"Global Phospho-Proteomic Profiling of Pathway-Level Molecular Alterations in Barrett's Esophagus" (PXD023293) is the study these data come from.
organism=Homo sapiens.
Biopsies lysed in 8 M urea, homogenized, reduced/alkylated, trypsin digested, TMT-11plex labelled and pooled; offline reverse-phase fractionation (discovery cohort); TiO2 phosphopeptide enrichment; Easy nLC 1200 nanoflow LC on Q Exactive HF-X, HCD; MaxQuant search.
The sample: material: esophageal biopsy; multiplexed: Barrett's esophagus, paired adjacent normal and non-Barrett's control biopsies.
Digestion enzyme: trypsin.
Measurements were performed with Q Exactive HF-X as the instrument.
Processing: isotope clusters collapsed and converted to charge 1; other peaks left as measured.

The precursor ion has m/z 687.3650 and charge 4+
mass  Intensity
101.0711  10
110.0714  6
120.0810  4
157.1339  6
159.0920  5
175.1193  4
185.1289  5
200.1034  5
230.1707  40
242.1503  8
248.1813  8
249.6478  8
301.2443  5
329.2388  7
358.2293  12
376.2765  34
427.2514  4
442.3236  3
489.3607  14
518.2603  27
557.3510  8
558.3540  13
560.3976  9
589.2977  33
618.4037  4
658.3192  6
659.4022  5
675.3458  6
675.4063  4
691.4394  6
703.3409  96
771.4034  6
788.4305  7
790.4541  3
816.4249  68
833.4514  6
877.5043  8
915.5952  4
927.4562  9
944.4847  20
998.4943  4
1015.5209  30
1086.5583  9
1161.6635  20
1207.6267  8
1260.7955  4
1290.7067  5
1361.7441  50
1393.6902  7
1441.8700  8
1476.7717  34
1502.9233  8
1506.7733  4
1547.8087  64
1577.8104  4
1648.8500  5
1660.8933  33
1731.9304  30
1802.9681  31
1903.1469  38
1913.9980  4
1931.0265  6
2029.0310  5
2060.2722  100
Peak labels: 101.0711 (immonium Q) | 157.1339 (internal-AI-CO) | 185.1289 (internal-AI) | 200.1034 (internal-QA) | 230.1707 (intact tag) | 242.1503 (internal-LQ) | 358.2293 (b1) | 376.2765 (y1) | 489.3607 (y2) | 518.2603 (b2) | 560.3976 (y3) | 589.2977 (b3) | 675.3458 (a4) | 691.4394 (y4) | 703.3409 (b4) | 788.4305 (a5) | 816.4249 (b5) | 877.5043 (y6) | 927.4562 (b6-NH3) | 944.4847 (b6) | 998.4943 (b7-NH3) | 1015.5209 (b7) | 1086.5583 (b8) | 1161.6635 (y8) | 1290.7067 (y9) | 1361.7441 (y10) | 1476.7717 (y11) | 1547.8087 (y12) | 1660.8933 (y13) | 1731.9304 (y14) | 1802.9681 (y15) | 1913.9980 (y16-NH3) | 1931.0265 (y16)
Best candidate: [TMT6plex]-QC[Carbamidomethyl]ANLQAAIADAEQRGEMALK[TMT6plex] (99%)
PTMs: a TMT 6/10/11-plex tag on the N-terminus, carbamidomethylation on C2 and a TMT 6/10/11-plex tag on K21 | Calculated mass: 2745.4308 Da | Intensity explained: 71% | Stretches of unproven order: Q14-R15, G16-E17